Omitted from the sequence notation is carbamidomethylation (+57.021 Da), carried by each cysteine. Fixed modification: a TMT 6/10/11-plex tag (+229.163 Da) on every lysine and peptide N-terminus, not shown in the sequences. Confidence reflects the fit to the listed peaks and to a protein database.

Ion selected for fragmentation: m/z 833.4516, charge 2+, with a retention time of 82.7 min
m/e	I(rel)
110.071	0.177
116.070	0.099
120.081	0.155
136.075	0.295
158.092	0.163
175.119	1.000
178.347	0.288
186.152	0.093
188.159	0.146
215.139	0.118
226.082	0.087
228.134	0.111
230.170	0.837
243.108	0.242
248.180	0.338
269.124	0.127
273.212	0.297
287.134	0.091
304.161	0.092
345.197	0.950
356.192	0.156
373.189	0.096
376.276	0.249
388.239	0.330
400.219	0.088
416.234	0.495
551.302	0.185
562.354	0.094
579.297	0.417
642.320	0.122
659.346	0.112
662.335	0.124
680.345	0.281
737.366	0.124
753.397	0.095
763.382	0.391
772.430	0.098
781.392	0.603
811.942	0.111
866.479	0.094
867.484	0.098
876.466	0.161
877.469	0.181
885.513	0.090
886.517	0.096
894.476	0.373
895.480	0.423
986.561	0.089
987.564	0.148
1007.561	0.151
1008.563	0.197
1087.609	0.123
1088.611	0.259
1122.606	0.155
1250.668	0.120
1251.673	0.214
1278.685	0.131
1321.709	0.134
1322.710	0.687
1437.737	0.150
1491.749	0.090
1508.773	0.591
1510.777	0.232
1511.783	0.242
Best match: DAYTTLLNQLER [0.99]
Formula: C70[13C]4H121N18[15N]O24 | Explained intensity: 62% | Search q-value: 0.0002 | Taxon: Homo sapiens | Observed mass: 1664.889 Da
Annotation:
- 175.119: y1
- 345.197: b1
- 230.170: cleaved tag
- 781.392: b5
- 416.234: b2
- 895.480: b6+i
- 579.297: b3
- 763.382: b5-18
- 894.476: b6
- 388.239: a2
- 136.075: immonium Y
- 680.345: b4
- 243.108: internal-NQ
- 551.302: a3
- 158.092: y1-17
- 876.466: b6-18
- 356.192: internal-LNQ
- 1007.561: b7
- 1321.709: y11
- 662.335: b4-18
- 1087.609: y9
- 642.320: y5-17
- 1250.668: y10
- 215.139: internal-TL
- 659.346: y5
- 228.134: internal-LN
- 772.430: y6
- 867.484: a6+i
- 886.517: y7+i
- 753.397: a5
- 866.479: a6
- 304.161: y2
- 287.134: y2-17
- 885.513: y7
- 986.561: y8
- 400.219: y3-17

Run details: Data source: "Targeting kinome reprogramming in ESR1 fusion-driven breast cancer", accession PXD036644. Species listed for the study: Homo sapiens and Mus musculus. The study profiles proteome, phosphoproteome and enriched kinome of estrogen receptor-positive breast cancer patient-derived xenograft tumors, including ESR1 fusion-driven models, to find kinase reprogramming that could be targeted. Tumors were compared in multiplexed TMT experiments with deep fractionation and by targeted kinobead assays. Experimental condition: material: patient-derived xenograft tumor; clinical group: ER-positive breast cancer; fraction: 04. Digest: trypsin. Mass spectrometer LTQ Orbitrap, fragmentation HCD.